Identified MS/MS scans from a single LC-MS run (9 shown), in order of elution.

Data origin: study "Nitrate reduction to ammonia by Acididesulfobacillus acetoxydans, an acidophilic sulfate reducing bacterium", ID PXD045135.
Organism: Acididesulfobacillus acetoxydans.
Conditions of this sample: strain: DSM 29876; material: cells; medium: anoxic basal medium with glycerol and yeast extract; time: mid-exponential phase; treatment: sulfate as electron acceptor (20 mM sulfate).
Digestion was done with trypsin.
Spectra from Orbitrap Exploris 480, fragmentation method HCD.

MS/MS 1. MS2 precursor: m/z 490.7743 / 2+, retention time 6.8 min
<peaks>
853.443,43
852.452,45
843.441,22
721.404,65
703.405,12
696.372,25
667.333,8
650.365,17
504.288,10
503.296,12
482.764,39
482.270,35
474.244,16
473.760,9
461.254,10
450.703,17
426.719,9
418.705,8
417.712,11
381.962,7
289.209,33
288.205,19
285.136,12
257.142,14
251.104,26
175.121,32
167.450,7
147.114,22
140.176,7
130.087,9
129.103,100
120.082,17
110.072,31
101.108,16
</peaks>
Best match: KMAFKAER
Certainty: 99%
Chemical formula: C43H73N13O11S
Intensity explained: 35%
Organism: Acididesulfobacillus acetoxydans
Stretches of unproven order: K5-E7
Marked peaks:
ion	m/z
a1	101.11
imm. F	120.08
y1	175.12
y7-H2O++	417.71
y7++	426.72
p-NH3++	482.27
y4	503.30
y5	650.37
y6-H2O	703.41
y6	721.40
y7	852.45

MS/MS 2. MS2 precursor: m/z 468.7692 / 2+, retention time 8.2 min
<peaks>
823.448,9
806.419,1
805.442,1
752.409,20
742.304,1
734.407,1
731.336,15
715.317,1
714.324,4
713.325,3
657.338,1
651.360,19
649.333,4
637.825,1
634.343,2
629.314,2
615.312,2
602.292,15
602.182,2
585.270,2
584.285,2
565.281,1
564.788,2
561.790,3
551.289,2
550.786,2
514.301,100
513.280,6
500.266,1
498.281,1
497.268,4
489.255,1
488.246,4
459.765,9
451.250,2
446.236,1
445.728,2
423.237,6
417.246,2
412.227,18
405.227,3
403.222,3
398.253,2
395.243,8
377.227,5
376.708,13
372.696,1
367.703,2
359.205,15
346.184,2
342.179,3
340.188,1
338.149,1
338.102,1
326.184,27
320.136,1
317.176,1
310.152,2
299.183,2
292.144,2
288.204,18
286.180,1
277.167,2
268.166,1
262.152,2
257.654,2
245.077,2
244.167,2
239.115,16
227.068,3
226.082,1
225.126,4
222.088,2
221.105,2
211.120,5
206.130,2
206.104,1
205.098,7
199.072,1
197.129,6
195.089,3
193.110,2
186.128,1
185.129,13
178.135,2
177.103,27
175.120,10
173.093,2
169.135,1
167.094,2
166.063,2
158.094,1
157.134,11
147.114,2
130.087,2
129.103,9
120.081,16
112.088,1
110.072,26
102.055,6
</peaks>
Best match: LATHPELR
Certainty: 99%
Chemical formula: C41H69N13O12
Intensity explained: 62%
Organism: Acididesulfobacillus acetoxydans
Stretches of unproven order: none
Marked peaks:
ion	m/z
imm. E	102.06
imm. H	110.07
imm. R-NH3	112.09
a2	157.13
y1-NH3	158.09
internal AT	173.09
y1	175.12
b2	185.13
internal TH-CO	211.12
internal TH-H2O	221.11
internal TH	239.12
y4++	257.65
b3-H2O	268.17
b3	286.18
y2	288.20
internal ATH-H2O	292.14
internal ATH	310.15
y5-H2O++	317.18
y5++	326.18
internal PEL	340.19
y6-H2O++	367.70
y6++	376.71
a4	395.24
y7-H2O++	403.22
b4-H2O	405.23
y7++	412.23
y3	417.25
b4	423.24
p-H2O++	459.77
y4	514.30
b6	649.33
y5	651.36
y6	752.41
y7-H2O	805.44
y7-NH3	806.42
y7	823.45
Probably co-isolated: GFENEPSR [z=2] - b2 205.10, y2 262.15, y3 359.21, y4 488.25, y5 602.29, y6 731.34

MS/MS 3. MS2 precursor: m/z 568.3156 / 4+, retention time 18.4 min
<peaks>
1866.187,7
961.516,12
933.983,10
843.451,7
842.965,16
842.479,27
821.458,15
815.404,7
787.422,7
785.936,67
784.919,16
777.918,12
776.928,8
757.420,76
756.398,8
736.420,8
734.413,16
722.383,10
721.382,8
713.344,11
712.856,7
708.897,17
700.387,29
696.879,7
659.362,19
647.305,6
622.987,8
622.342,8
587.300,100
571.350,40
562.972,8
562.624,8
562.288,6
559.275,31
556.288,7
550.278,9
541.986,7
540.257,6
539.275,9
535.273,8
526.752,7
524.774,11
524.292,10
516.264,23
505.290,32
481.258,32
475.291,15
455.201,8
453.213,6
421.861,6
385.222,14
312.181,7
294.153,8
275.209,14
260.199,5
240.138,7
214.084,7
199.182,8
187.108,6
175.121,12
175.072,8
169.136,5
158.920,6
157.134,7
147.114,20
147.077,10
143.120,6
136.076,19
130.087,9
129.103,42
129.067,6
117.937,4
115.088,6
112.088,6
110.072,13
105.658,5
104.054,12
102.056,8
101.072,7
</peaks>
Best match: RVEMALGPVTRTEAGNLAEKK
Certainty: 99%
Chemical formula: C96H168N30O31S
Intensity explained: 56%
Organism: Acididesulfobacillus acetoxydans
Stretches of unproven order: R1-E3, T10-G15, N16-L17, A18-E19
Marked peaks:
ion	m/z
internal AG-CO	101.07
imm. E	102.06
imm. M	104.05
imm. R-NH3	112.09
internal AG	129.07
y1-H2O	129.10
y1-NH3	130.09
y1	147.11
y2	275.21
b5++	294.15
b3	385.22
y4	475.29
y14+++	505.29
b4	516.26
y15+++	524.29
y5-NH3	571.35
b5	587.30
y12++	659.36
b6	700.39
y13++	708.90
y14++	757.42
y15-H2O++	776.93
b15++	784.92
y15++	785.94
y16++	842.48

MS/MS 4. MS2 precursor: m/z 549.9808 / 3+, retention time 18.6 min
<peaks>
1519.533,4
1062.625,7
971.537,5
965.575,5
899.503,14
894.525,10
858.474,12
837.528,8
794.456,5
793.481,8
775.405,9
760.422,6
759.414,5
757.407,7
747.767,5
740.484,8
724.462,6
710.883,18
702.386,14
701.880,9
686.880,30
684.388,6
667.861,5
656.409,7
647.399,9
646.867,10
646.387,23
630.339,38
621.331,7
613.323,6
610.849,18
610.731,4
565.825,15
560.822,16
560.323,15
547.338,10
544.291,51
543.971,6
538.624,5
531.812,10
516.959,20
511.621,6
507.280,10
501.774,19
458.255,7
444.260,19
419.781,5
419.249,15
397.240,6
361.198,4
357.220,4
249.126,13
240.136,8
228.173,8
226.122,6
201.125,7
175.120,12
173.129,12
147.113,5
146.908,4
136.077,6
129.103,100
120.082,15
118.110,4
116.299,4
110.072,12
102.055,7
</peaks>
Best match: VKEATGPATFVKPFR
Certainty: 98%
Chemical formula: C77H122N20O20
Intensity explained: 33%
Organism: Acididesulfobacillus acetoxydans
Stretches of unproven order: P13-F14
Marked peaks:
ion	m/z
imm. E	102.06
imm. F	120.08
y1	175.12
internal GPA	226.12
b2	228.17
b3	357.22
y6++	397.24
y3	419.25
b10++	501.77
y14+++	516.96
y9++	531.81
p-H2O+++	543.97
y4	547.34
y10++	560.32
y10++ isotope	560.82
y11++	610.85
y13-H2O++	701.88
y13-NH3++	702.39
y13++	710.88
y6	793.48
y7	894.53
y8	965.58
y9	1062.63

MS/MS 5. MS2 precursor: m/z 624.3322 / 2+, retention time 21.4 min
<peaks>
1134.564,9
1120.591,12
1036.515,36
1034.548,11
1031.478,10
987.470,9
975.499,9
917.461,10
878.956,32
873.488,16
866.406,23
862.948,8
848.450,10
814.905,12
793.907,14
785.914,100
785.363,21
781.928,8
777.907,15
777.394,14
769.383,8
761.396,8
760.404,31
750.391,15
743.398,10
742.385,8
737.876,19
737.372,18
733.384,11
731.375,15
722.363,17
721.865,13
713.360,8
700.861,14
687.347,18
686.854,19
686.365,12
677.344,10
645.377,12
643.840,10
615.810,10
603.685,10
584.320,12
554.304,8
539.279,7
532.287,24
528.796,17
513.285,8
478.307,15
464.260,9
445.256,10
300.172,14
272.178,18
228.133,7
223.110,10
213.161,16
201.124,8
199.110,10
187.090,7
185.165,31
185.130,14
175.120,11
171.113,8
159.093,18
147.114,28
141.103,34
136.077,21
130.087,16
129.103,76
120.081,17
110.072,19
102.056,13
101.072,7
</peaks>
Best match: LGGM[Oxidation]LDLSGGGVR
Certainty: 90%
Chemical formula: C51H90N16O18S
Intensity explained: 14%
Organism: Acididesulfobacillus acetoxydans
Stretches of unproven order: G11-V12
Marked peaks:
ion	m/z
b2	171.11
y1	175.12
b3	228.13
y5	445.26
y6	532.29
y11++	539.28
p-NH3++	615.81
y7	645.38
y8-H2O	742.39
y8	760.40
y9	873.49
b10	917.46
y12	1134.56

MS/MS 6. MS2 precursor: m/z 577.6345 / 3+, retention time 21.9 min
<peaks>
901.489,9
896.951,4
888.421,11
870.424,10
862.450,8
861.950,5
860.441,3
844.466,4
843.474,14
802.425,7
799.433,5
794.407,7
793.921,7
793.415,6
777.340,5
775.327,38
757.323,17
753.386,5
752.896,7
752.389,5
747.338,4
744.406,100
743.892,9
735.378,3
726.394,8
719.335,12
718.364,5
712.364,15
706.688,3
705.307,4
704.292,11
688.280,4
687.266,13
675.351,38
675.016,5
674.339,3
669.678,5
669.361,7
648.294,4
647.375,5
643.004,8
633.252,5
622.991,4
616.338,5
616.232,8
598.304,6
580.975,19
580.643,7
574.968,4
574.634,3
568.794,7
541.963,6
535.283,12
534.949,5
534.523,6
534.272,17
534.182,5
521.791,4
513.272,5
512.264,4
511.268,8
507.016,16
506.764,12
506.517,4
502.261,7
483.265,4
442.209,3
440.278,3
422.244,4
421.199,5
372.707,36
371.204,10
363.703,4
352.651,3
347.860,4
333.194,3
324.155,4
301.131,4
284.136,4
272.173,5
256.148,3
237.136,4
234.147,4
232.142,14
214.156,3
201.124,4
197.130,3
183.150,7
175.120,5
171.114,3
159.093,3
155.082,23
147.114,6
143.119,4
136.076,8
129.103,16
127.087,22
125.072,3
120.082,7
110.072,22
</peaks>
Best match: QIM[Oxidation]EDAAIVPIYHSK
Certainty: 99%
Chemical formula: C77H123N19O24S
Intensity explained: 44%
Organism: Acididesulfobacillus acetoxydans
Stretches of unproven order: I2-D5, P10-I11
Marked peaks:
ion	m/z
imm. H	110.07
y1-H2O	129.10
imm. Y	136.08
y1	147.11
a2	214.16
y2	234.15
y6-H2O++	363.70
y3	371.20
y6++	372.71
y7++	422.24
internal PIYH	511.27
y4	534.27
y14+++	534.95
internal PIYHS	598.30
b5-NH3	616.23
b5	633.25
b6-NH3	687.27
b6	704.29
y6-H2O	726.39
y6	744.41
a7	747.34
b7-H2O	757.32
b7	775.33
y14-NH3++	793.42
y14-NH3++ isotope	793.92
y7	843.47
b8	888.42

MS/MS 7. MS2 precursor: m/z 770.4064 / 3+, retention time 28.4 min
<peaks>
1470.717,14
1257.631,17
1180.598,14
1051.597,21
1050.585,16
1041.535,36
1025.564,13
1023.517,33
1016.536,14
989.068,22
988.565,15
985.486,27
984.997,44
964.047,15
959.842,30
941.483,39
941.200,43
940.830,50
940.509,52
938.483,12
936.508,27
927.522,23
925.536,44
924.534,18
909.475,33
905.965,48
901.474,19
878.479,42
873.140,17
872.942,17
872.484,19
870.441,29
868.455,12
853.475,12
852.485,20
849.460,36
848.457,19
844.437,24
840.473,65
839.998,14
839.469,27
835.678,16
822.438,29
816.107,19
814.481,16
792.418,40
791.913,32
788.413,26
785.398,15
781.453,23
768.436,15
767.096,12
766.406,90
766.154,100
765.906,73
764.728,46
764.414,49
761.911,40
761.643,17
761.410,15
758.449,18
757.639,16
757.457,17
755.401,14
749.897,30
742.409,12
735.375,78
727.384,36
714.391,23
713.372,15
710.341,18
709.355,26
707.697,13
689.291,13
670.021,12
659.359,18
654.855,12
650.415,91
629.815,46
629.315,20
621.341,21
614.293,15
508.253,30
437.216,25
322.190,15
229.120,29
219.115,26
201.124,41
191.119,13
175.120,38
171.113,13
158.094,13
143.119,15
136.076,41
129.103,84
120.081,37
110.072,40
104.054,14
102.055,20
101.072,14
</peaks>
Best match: EYLAHLIPEGGYNAMPKLHR
Certainty: 90%
Chemical formula: C105H161N29O28S
Intensity explained: 26%
Organism: Acididesulfobacillus acetoxydans
Stretches of unproven order: E1-H5, P8-G11, Y12-N13, P16-H19
Marked peaks:
ion	m/z
a1	102.06
imm. M	104.05
imm. H	110.07
imm. Y	136.08
y1-NH3	158.09
y1	175.12
b5	614.29
y5	650.42
b6-H2O	709.36
b6	727.38
y13++	735.38
y6-NH3	764.41
p-NH3+++	764.73
y6	781.45
y14++	791.91
y14++ isotope	792.42
b7-H2O	822.44
b7	840.47
y15++	848.46
y7	852.49
b11	1180.60
Probably co-isolated: AVEHAIKGMLPHNSLGAQMFR [z=3] - b2 171.11, y2 322.19, b4 437.22, b5 508.25, b6 621.34, b10 1050.59

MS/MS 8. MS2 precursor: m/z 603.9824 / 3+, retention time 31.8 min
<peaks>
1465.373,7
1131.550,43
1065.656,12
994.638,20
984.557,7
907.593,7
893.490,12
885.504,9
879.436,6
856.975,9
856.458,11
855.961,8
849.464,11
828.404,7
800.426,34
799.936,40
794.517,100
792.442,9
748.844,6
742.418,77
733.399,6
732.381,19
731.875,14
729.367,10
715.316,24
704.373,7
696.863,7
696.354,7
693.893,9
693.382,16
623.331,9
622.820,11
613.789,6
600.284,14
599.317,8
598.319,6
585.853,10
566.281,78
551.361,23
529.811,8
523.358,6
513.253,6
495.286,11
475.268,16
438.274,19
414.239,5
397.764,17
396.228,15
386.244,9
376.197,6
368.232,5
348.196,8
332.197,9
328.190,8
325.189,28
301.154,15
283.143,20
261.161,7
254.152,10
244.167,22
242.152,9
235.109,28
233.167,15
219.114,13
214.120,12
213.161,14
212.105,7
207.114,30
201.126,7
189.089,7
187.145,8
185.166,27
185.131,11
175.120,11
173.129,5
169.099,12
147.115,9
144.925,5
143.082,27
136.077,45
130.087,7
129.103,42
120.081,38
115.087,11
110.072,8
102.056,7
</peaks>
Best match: YALAFIPAEARAEMEK
Certainty: 90%
Chemical formula: C82H128N20O24S
Intensity explained: 28%
Organism: Acididesulfobacillus acetoxydans
Stretches of unproven order: Y1-A2, P7-E15
Marked peaks:
ion	m/z
imm. E	102.06
imm. F	120.08
y1-H2O	129.10
y1-NH3	130.09
imm. Y	136.08
y1	147.12
a2	207.11
b2	235.11
internal LAF	332.20
b3	348.20
y10++	566.28
y11++	622.82
y12++	696.35
y13++	731.88
y13++ isotope	732.38
y10	1131.55
Probably co-isolated: AAASLPNLLLPK [z=2] - b2 143.08, b3 214.12, y2 244.17, b4 301.15, b5 414.24, y7 794.52, y9 994.64

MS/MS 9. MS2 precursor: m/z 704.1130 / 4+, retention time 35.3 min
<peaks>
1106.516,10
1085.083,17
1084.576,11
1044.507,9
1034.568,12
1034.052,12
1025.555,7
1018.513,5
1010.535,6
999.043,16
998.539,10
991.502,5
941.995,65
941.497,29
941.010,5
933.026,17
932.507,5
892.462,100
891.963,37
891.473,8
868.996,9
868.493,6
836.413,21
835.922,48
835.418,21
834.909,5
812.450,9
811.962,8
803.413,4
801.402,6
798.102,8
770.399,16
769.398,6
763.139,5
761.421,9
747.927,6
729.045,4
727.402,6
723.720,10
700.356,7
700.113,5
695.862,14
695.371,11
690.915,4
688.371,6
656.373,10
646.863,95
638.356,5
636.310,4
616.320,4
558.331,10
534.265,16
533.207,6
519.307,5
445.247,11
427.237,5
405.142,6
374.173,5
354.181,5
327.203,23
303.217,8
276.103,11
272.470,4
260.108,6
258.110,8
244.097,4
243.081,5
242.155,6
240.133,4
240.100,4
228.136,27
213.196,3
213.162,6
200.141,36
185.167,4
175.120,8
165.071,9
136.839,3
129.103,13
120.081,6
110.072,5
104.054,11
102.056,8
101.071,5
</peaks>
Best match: M[Oxidation]QEQITAMELQNLREAIAAHTLSAK
Certainty: 90%
Chemical formula: C118H201N35O40S2
Intensity explained: 24%
Organism: Acididesulfobacillus acetoxydans
Stretches of unproven order: M1-Q2, L13-A18, T21-K25
Marked peaks:
ion	m/z
imm. Q	101.07
imm. E	102.06
imm. M	104.05
imm. H	110.07
y1-H2O	129.10
y2-H2O	200.14
b2	276.10
b3	405.14
y5	519.31
b4	533.21
y6-H2O	638.36
y6	656.37
y13++	690.92
y7	727.40
y14++	747.93
y15++	811.96
y16++	868.49
y16++ isotope	869.00
y17++	933.03
y18++	998.54
y18++ isotope	999.04
y19-NH3++	1025.56
y19++	1034.05
y20++	1084.58
y20++ isotope	1085.08